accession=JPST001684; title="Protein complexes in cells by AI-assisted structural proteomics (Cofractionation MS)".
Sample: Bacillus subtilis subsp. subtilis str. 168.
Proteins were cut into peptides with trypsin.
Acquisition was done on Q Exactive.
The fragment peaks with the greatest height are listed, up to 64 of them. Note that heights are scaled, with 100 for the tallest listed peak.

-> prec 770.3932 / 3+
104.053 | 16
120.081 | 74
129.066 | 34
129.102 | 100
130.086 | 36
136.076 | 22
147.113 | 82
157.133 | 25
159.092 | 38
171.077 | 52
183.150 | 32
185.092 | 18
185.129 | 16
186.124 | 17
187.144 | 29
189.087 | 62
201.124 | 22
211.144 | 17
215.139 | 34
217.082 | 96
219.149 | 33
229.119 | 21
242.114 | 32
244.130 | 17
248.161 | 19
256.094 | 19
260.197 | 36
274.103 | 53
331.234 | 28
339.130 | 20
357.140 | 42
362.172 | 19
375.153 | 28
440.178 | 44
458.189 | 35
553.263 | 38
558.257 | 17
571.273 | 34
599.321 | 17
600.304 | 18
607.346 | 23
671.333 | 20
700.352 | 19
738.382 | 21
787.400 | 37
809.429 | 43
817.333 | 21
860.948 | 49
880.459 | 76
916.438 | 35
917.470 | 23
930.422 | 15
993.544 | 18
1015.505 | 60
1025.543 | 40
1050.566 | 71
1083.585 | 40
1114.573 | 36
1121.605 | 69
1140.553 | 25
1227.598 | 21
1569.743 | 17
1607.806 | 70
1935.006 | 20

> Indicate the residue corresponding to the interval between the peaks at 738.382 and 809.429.
Gap 71.047: alanine (A), residue mass 71.037.

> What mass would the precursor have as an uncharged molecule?
Evaluating 3 × (m/z − 1.00728) gives 2308.158 Da.

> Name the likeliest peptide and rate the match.
TDGTTILGADDKAGLAAMFEAIK
Reliability: 0.99

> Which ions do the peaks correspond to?
104.05 (imm(M)) | 120.08 (imm(F)) | 129.07 (GA internal) | 129.10 (y1-H2O) | 130.09 (y1-NH3) | 147.11 (y1) | 157.13 (LA-CO internal) | 185.13 (LA internal) | 187.14 (TI-CO internal) | 189.09 (a2) | 215.14 (TI internal) | 217.08 (b2) | 244.13 (DK internal) | 256.09 (b3-H2O) | 260.20 (y2) | 274.10 (b3) | 331.23 (y3) | 357.14 (b4-H2O) | 375.15 (b4) | 458.19 (b5-H2O) | 571.27 (b6-H2O) | 607.35 (y5) | 738.38 (y6) | 809.43 (y7) | 860.95 (y17++) | 880.46 (y8) | 916.44 (b19-H2O++) | 993.54 (y9) | 1050.57 (y10) | 1121.61 (y11) | 1607.81 (y16) | 1935.01 (y19)

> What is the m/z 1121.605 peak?
For m/z 1121.605, the assignment is y11: the last 11 residues (AGLAAMFEAIK), charge 1+.

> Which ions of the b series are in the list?
b2, b3 and b4.

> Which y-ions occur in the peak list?
y1, y2, y3, y5, y6, y7, y8, y9, y10, y11, y16, y17 and y19.